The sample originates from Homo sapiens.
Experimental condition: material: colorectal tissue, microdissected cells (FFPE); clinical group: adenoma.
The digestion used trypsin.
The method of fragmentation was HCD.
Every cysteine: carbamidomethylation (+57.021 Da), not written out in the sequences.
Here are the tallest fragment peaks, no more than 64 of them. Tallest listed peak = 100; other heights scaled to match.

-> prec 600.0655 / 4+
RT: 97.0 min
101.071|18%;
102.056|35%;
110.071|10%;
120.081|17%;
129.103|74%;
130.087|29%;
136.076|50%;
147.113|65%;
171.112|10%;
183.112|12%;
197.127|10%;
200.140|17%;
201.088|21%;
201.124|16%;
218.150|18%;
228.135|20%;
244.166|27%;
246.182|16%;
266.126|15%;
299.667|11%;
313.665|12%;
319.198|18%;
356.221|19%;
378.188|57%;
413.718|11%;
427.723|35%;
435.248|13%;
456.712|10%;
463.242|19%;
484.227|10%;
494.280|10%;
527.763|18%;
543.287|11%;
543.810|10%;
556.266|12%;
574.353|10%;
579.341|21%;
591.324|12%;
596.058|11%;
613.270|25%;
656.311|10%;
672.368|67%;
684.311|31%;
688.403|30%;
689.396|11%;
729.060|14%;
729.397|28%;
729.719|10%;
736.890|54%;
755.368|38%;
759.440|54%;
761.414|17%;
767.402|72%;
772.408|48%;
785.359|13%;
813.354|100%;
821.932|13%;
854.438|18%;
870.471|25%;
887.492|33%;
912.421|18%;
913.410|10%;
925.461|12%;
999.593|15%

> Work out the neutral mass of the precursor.
In daltons, 2396.233, from (m/z − 1.00728) × 4.

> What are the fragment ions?
129.103 is y1-H2O, 767.402 is y22³⁺, 672.368 is y13²⁺, 147.113 is y1, 378.188 is b7²⁺, 736.890 is y14²⁺, 772.408 is y15²⁺, 755.368 is b7, 427.723 is b8²⁺, 102.056 is Imm-E, 130.087 is y1-NH3, 729.397 is y21³⁺+i, 579.341 is y11²⁺, 201.088 is internal-AE, 463.242 is b9²⁺, 854.438 is b8, 319.198 is y3, 218.150 is y2, 527.763 is b10²⁺, 101.071 is Imm-Q, 200.140 is y2-H2O, 201.124 is y2-NH3, 729.060 is y21³⁺, 313.665 is b6²⁺, 171.112 is internal-VA, 656.311 is b13²⁺, 494.280 is y9²⁺

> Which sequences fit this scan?
PN(deam)GRTVEVAEGEAVRTPQSVTAK
Match confidence: 0.99

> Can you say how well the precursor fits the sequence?
We calculate m/z 600.0647, so the error is +1.4 ppm.

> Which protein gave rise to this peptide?
Protein LYRIC (MTDH, Q86UE4), residues 128 to 150.

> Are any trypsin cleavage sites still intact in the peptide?
2, located after R4 and R15.